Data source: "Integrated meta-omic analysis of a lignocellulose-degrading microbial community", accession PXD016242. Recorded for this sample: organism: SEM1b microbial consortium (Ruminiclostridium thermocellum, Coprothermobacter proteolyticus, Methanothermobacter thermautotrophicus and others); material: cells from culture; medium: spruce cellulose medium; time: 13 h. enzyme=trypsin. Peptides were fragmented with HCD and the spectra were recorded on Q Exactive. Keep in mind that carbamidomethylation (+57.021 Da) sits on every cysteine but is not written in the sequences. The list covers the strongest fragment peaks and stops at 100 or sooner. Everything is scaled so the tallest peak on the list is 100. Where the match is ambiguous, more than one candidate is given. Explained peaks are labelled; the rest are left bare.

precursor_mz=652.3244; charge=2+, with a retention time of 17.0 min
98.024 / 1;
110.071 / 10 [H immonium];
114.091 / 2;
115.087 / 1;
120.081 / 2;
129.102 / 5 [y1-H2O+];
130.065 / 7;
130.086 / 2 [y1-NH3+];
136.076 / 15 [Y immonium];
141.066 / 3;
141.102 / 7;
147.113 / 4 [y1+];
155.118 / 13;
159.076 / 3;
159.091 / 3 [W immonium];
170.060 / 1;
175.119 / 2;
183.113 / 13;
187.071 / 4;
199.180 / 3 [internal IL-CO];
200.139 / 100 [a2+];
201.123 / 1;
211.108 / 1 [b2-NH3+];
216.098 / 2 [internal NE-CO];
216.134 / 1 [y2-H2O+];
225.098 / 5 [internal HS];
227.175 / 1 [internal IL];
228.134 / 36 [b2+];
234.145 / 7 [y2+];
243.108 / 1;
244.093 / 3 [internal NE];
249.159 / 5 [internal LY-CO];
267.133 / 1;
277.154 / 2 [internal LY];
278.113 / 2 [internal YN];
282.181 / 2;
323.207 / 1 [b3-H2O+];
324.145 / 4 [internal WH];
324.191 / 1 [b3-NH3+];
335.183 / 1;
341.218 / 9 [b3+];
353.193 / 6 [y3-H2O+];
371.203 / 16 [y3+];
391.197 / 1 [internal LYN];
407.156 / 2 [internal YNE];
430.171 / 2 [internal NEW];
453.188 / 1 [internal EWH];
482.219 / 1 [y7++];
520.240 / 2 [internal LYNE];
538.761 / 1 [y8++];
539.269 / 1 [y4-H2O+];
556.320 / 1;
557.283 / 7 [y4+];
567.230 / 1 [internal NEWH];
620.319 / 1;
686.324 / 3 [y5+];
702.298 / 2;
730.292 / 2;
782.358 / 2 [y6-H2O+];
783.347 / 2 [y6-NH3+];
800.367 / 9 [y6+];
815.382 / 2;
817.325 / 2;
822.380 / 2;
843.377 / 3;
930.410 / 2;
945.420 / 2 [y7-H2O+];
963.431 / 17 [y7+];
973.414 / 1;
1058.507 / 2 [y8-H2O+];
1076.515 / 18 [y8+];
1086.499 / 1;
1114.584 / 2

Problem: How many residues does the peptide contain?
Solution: 10 residues long.

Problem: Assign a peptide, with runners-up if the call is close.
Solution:
1) NILYNEWHSK (confidence 0.99)

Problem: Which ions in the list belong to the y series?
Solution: y1, y2, y3, y4, y5, y6, y7 and y8.

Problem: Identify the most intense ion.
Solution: m/z 200.139 = a2+; the first 2 residues (NI), charge 1+, minus CO.